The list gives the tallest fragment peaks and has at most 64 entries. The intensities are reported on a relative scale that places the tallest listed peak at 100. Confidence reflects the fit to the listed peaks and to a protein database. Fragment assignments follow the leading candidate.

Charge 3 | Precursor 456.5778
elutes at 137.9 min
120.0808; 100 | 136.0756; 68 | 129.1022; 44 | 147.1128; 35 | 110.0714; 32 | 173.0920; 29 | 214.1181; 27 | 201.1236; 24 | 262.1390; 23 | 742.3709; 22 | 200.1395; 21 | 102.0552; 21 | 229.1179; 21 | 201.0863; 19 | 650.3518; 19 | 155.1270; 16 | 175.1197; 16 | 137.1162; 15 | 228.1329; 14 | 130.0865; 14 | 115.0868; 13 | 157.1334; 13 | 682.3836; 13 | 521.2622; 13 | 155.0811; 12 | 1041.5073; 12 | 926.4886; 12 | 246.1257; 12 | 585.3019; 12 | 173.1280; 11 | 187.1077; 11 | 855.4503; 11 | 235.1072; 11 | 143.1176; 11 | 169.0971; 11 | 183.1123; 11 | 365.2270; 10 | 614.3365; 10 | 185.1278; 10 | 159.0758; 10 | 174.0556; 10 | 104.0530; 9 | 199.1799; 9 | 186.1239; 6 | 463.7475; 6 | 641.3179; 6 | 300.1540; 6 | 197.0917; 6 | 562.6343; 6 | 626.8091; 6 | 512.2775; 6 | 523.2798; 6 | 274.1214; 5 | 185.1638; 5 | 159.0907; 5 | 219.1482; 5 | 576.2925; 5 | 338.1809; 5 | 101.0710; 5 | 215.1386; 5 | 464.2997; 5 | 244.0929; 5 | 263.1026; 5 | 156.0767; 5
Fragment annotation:
y1+ +K	147.11
y2+ +D	262.14
y4+ +HL	512.28
y5+ +Q[Deamidated]	641.32
y6+ +T	742.37
y7+ +L	855.45
y8+ +A	926.49
y8++	463.75
y9+ +D	1041.51
y9++	521.26
b2+ +VN	214.12
y1-H2O+	129.10
y1-NH3+	130.09
b2-NH3+	197.09
a2+	186.12
int(LDA)	300.15
imm(H)	110.07
Assignment: VNLDALTQ[Deamidated]HLDK
Confidence: 99%
Competing matches: -
Mods: deamidation on Q8
Formula: C59H98N16O21
Mass error: +1.7 ppm
Backbone bonds with an ion: 9 of 11
From protein: sn-1-specific diacylglycerol lipase ABHD11 (ABHD11, Q8NFV4)
Organism: Homo sapiens
Measured neutral mass: 1366.712 Da
Residues the ladder does not order: V1-N2, H9-L10

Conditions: The sample material stems from Homo sapiens. The digest was prepared with trypsin. Precursor fragmentation: HCD.